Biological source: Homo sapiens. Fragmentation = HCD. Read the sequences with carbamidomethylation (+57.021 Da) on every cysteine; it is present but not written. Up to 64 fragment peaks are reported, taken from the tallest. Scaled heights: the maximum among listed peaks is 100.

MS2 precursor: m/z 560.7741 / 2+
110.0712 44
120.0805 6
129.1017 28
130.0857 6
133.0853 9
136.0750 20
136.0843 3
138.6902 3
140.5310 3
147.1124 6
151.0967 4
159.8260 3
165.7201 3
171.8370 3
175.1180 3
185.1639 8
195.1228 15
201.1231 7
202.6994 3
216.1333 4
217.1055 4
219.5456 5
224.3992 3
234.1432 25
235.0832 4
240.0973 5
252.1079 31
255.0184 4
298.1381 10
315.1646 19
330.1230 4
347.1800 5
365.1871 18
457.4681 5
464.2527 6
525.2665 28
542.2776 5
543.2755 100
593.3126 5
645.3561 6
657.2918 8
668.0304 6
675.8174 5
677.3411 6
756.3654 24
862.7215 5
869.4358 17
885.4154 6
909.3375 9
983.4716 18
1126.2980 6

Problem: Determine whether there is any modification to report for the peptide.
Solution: No, none to report.

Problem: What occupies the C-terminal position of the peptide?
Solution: Lysine, i.e. K.

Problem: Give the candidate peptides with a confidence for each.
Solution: HNLYEVMSK
Est. probability: 0.99

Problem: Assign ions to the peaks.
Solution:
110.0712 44 immonium H
120.0805 6 n/a
129.1017 28 y1-H2O
130.0857 6 y1-NH3
133.0853 9 n/a
136.0750 20 immonium Y
136.0843 3 n/a
138.6902 3 n/a
140.5310 3 n/a
147.1124 6 y1
151.0967 4 n/a
159.8260 3 n/a
165.7201 3 n/a
171.8370 3 n/a
175.1180 3 n/a
185.1639 8 n/a
195.1228 15 n/a
201.1231 7 n/a
202.6994 3 n/a
216.1333 4 y2-H2O
217.1055 4 n/a
219.5456 5 n/a
224.3992 3 n/a
234.1432 25 y2
235.0832 4 b2-NH3
240.0973 5 n/a
252.1079 31 b2
255.0184 4 n/a
298.1381 10 n/a
315.1646 19 n/a
330.1230 4 n/a
347.1800 5 b3-H2O
365.1871 18 b3
457.4681 5 n/a
464.2527 6 y4
525.2665 28 n/a
542.2776 5 n/a
543.2755 100 n/a
593.3126 5 n/a
645.3561 6 n/a
657.2918 8 b5
668.0304 6 n/a
675.8174 5 n/a
677.3411 6 n/a
756.3654 24 b6
862.7215 5 n/a
869.4358 17 y7
885.4154 6 n/a
909.3375 9 n/a
983.4716 18 y8
1126.2980 6 n/a

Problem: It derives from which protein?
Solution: Bridging integrator 2 (BIN2, Q9UBW5), residues 229 to 237.

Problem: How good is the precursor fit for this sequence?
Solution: The calculated m/z comes out at 560.7764, for an error of -4.1 ppm.

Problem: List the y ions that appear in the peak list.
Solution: y1, y2, y4, y7 and y8.

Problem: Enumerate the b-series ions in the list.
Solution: b2, b3, b5 and b6.